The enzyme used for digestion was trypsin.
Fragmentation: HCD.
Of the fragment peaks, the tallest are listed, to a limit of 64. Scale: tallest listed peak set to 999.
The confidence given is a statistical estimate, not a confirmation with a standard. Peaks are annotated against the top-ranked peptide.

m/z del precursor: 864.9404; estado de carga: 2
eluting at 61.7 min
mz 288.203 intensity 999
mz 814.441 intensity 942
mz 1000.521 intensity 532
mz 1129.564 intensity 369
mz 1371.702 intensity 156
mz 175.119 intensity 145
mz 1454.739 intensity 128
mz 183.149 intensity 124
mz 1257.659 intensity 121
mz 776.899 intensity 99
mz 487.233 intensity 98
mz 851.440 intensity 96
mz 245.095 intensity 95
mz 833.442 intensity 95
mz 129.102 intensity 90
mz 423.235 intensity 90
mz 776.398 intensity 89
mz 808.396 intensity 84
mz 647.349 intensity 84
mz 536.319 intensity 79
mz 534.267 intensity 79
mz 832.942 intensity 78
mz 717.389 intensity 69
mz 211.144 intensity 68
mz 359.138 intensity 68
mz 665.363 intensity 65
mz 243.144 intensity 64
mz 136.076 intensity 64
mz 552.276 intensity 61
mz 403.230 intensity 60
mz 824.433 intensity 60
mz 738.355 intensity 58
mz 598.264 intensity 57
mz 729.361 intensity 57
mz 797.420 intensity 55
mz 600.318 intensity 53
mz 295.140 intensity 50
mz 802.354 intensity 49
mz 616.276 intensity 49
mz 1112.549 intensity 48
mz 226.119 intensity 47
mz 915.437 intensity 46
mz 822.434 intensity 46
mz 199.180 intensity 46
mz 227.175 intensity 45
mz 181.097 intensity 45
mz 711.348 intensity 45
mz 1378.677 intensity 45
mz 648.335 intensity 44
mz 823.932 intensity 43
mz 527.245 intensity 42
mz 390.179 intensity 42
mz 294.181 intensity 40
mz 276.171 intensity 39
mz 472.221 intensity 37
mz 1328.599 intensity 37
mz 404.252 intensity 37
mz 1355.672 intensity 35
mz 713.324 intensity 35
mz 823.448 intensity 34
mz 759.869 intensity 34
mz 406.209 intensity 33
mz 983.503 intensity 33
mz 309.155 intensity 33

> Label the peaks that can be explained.
ion	m/z
y2	288.203
y7	814.441
y8	1000.521
y9	1129.564
y11	1371.702
y1	175.119
y12-CH4SO	1454.739
a2	183.149
y10	1257.659
y13-CH4SO²⁺ M+1	776.899
PM(ox)NK internal	487.233
b7-CH4SO	851.440
PM(ox) internal	245.095
precursor-CH4SO²⁺ M+1	833.442
y13-CH4SO²⁺	776.398
y13²⁺	808.396
b5-CH4SO	536.319
precursor-CH4SO²⁺	832.942
y6	717.389
b2	211.144
PM(ox)N internal	359.138
b6-CH4SO	665.363
NK internal	243.144
y3	403.230
b6	729.361
y7-NH3	797.420
b5	600.318
PM(ox)NKEW internal	802.354
PM(ox)NKE internal	616.276
b7	915.437
b6-H2O	711.348
PSNLD internal	527.245
M(ox)NK internal	390.179
b3-CH4SO	294.181
b4	472.221
y12²⁺	759.869
y8-NH3	983.503

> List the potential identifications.
LPM(ox)NKEWPSNLDLR
How sure: very high, 99%

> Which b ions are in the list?
b2, b4, b5, b6 and b7.

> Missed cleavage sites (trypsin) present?
The count is 1, after K5.